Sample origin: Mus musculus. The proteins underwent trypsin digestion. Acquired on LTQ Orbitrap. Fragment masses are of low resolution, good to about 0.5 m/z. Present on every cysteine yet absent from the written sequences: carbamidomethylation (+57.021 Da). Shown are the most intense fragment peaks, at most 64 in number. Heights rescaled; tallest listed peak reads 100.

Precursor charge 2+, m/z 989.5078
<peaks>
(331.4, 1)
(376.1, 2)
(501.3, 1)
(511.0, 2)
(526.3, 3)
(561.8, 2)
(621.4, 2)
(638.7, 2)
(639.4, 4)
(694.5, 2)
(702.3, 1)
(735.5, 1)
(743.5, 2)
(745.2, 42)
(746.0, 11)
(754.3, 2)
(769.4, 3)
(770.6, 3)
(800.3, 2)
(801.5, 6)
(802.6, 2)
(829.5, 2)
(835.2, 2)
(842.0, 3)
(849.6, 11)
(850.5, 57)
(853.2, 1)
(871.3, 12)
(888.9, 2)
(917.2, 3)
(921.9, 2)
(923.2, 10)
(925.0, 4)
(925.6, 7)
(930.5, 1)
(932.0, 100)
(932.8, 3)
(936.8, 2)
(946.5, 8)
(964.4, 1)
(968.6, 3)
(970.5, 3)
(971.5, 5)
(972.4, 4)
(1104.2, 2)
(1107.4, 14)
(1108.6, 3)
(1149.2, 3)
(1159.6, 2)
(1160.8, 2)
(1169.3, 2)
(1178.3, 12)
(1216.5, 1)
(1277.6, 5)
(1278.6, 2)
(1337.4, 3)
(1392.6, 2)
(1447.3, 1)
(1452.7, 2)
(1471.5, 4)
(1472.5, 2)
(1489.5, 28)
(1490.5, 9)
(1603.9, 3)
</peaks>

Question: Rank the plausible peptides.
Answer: DYPLPDVAHVTMLSASQK[+6.0201]
Assignment confidence: confident
Close rivals: -

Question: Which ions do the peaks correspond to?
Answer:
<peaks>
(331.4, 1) [?]
(376.1, 2) [?]
(501.3, 1) [?]
(511.0, 2) [?]
(526.3, 3) [y_5]
(561.8, 2) [?]
(621.4, 2) [?]
(638.7, 2) [?]
(639.4, 4) [?]
(694.5, 2) [?]
(702.3, 1) [?]
(735.5, 1) [?]
(743.5, 2) [?]
(745.2, 42) [y_14²⁺]
(746.0, 11) [?]
(754.3, 2) [?]
(769.4, 3) [?]
(770.6, 3) [?]
(800.3, 2) [?]
(801.5, 6) [?]
(802.6, 2) [?]
(829.5, 2) [?]
(835.2, 2) [?]
(842.0, 3) [?]
(849.6, 11) [b_16²⁺]
(850.5, 57) [y_16²⁺]
(853.2, 1) [?]
(871.3, 12) [b_8 or y_8]
(888.9, 2) [?]
(917.2, 3) [?]
(921.9, 2) [?]
(923.2, 10) [y_17-H2O²⁺]
(925.0, 4) [?]
(925.6, 7) [?]
(930.5, 1) [?]
(932.0, 100) [y_17²⁺]
(932.8, 3) [?]
(936.8, 2) [?]
(946.5, 8) [?]
(964.4, 1) [?]
(968.6, 3) [?]
(970.5, 3) [y_9]
(971.5, 5) [?]
(972.4, 4) [?]
(1104.2, 2) [?]
(1107.4, 14) [y_10 or b_10]
(1108.6, 3) [?]
(1149.2, 3) [?]
(1159.6, 2) [?]
(1160.8, 2) [?]
(1169.3, 2) [?]
(1178.3, 12) [y_11]
(1216.5, 1) [?]
(1277.6, 5) [y_12]
(1278.6, 2) [y_12 iso1]
(1337.4, 3) [?]
(1392.6, 2) [?]
(1447.3, 1) [?]
(1452.7, 2) [b_13]
(1471.5, 4) [y_14-H2O]
(1472.5, 2) [y_14-H2O iso1]
(1489.5, 28) [y_14]
(1490.5, 9) [y_14 iso1]
(1603.9, 3) [?]
</peaks>

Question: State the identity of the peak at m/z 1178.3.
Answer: The ion y_11 gives the peak at m/z 1178.3; it corresponds to the last 11 residues (AHVTMLSASQK), charge 1+.

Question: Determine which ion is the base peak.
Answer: Ion y_17²⁺ is the peak at m/z 932.0: the last 17 residues (YPLPDVAHVTMLSASQK), charge 2+.